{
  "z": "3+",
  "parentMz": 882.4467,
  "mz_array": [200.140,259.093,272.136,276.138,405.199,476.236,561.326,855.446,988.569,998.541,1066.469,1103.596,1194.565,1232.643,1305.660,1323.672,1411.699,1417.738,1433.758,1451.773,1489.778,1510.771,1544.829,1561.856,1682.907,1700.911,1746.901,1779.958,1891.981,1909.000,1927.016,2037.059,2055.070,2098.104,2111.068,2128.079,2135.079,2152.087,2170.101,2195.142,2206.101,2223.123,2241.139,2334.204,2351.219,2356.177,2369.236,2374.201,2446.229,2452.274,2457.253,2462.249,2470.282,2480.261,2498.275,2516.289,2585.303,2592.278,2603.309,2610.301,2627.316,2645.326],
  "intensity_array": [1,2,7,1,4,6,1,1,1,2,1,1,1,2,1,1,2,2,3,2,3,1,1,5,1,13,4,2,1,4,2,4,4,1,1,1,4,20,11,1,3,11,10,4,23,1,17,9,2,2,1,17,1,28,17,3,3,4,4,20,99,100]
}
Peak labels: 405.199: y3 +KEE; 476.236: y4 +A; 1066.469: y9; 1194.565: y10 +K; 2374.201: y19; 272.136: b2 +RD; 1323.672: b10; 1451.773: b11 +K; 1927.016: b15; 2055.070: b16 +Q; 2170.101: b17 +D; 2241.139: b18 +A; 2369.236: b19 +K; 2498.275: b20 +E; 259.093: y2-H2O; 2356.177: y19-H2O; 1305.660: b10-H2O; 1433.758: b11-H2O; 1561.856: b12-H2O; 1779.958: b14-H2O; 1909.000: b15-H2O; 2037.059: b16-H2O; 2152.087: b17-H2O; 2223.123: b18-H2O; 2351.219: b19-H2O; 2480.261: b20-H2O; 2470.282: a20; 2645.326: precursor
Proposed peptide: RDRRIYANMFKKFAEQDAKEE, confident
Modified residues: none; Molecular formula: C115H181N35O35S; Calculated monoisotopic mass: 2644.3180 Da; Precursor mass error: +0.1 ppm; Intensity explained: 59%; Cleavages seen: 10 of 20; From protein: Peptidyl-prolyl cis-trans isomerase FKBP5 (FKBP5, Q13451); Taxon: Homo sapiens; Order taken from the database: R1-D2, R3-F10, F13-E15

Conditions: Sampled organism(s): Homo sapiens. The sample was digested using Glu-C. Mass spectrometer used: Q Exactive. The software merged each recognised isotope cluster into one peak at charge 1.